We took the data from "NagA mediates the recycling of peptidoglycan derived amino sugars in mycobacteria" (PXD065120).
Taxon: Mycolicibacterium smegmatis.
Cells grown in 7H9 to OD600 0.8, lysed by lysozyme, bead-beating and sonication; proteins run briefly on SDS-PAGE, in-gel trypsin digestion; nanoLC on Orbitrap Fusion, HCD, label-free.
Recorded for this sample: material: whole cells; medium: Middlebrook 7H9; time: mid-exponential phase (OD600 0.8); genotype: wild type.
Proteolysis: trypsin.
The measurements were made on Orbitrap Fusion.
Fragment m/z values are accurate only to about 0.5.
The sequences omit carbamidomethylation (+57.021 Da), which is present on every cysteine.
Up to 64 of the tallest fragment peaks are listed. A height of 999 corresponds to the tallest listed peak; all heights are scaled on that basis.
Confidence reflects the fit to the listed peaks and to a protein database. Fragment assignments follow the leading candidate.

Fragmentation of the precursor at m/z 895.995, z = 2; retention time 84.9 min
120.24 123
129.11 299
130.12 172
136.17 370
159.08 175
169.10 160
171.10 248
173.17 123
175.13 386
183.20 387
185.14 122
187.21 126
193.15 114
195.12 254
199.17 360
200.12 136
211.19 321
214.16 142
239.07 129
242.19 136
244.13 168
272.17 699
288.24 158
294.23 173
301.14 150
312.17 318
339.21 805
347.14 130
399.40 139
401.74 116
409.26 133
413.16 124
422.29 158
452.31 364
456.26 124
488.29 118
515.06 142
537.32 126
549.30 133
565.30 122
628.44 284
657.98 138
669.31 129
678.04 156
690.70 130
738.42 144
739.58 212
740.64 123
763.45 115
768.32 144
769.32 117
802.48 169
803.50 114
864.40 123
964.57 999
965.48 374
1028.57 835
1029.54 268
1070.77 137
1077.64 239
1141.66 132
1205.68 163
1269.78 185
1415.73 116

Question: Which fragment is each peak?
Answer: 175.13 [y1] | 288.24 [y2] | 802.48 [y7] | 1028.57 [y9] | 515.06 [y9++] | 1141.66 [y10] | 1269.78 [y11] | 199.17 [b2] | 312.17 [b3] | 409.26 [b4] | 763.45 [b7] | 294.23 [b3-H2O] | 171.10 [a2] | 1205.68 [a11] | 803.50 [y7 isotope] | 1029.54 [y9 isotope]

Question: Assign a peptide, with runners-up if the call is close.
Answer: TPLPIQLPEPM(+15.99)AAQLR
Assignment confidence: 0.99

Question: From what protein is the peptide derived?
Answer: DUF3710 domain-containing protein (MSMEG_2766, A0QW09), residues 198 to 213; it is shared, with other genes numbering 1.